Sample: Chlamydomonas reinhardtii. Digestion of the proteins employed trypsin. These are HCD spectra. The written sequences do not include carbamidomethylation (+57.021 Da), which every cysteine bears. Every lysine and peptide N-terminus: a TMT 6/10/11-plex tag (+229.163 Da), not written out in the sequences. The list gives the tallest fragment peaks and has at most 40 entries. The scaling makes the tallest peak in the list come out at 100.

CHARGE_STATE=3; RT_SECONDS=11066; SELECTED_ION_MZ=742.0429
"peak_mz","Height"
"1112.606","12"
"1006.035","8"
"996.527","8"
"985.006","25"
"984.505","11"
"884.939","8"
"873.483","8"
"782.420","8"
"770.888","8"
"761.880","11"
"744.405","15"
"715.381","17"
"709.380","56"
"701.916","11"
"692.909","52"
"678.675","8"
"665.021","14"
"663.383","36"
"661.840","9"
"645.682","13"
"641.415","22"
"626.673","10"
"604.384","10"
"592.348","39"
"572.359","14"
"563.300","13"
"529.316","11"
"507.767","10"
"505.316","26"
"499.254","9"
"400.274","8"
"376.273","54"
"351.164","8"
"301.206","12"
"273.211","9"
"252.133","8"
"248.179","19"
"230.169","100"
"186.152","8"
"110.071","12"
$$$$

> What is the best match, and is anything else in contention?
GFEHTGRPAAS[+79.9663]AEVEK (near certain)

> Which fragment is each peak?
  376.273 y1 +K
  505.316 y2 +E
  604.384 y3 +V
  563.300 b3 +GFE
  507.767 b7++
  873.483 y6-H3PO4
  1112.606 y9-H3PO4
  782.420 y13-H3PO4++
  499.254 b7-NH3++
  661.840 b11-H3PO4++
  761.880 b13-H3PO4++
  709.380 precursor-H3PO4+++
  110.071 immonium H
  230.169 whole tag

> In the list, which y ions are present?
y1, y2 and y3.

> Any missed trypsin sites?
Count: 0.